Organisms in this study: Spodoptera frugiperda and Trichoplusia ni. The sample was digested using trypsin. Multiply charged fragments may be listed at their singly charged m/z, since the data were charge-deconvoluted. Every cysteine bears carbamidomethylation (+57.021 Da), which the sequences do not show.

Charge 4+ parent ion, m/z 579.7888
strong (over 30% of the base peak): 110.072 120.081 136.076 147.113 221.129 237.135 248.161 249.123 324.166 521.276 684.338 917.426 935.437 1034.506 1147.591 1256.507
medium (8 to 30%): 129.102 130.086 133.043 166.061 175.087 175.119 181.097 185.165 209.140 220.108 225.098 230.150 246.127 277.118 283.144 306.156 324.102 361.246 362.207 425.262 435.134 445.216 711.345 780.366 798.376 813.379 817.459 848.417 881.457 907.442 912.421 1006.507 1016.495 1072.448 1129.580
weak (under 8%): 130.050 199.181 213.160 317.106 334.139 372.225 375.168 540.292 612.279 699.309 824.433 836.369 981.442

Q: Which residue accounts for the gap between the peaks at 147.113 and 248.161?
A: The interval measures 101.048 and matches threonine (T), residue mass 101.048.

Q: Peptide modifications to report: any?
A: The answer is no.

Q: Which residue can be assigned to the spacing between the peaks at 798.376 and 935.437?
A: The gap equals 137.061 and corresponds to histidine (H), which has a residue mass of 137.059.

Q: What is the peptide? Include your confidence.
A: VHSPFETHVIINEEYCITK
Confidence: confident
Also possible: none found

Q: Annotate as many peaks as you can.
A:
immonium H	110.072
immonium F	120.081
y1-18	129.102
y1-17	130.086
immonium C(cam)	133.043
immonium Y	136.076
y1	147.113
internal VI-28	185.165
a2	209.140
internal VI	213.160
internal HS	225.098
y2-18	230.150
b2	237.135
y2	248.161
internal FE-28	249.123
internal FE	277.118
b3-18	306.156
internal YC	324.102
b3	324.166
y3	361.246
internal CIT	375.168
y4	521.276
internal PFETH	612.279
y5	684.338
internal PFETHV	711.345
b7-18	780.366
b7	798.376
y6	813.379
a8	907.442
b8-18	917.426
b8	935.437
a9	1006.507
b9-18	1016.495
b9	1034.506
b10-18	1129.580
b10	1147.591

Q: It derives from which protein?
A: SFRICE_019971 (SFRICE_019971, A0A2H1VFN3, Spodoptera frugiperda), residues 487 to 505.

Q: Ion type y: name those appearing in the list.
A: y1, y2, y3, y4, y5 and y6.

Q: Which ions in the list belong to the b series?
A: b2, b3, b7, b8, b9 and b10.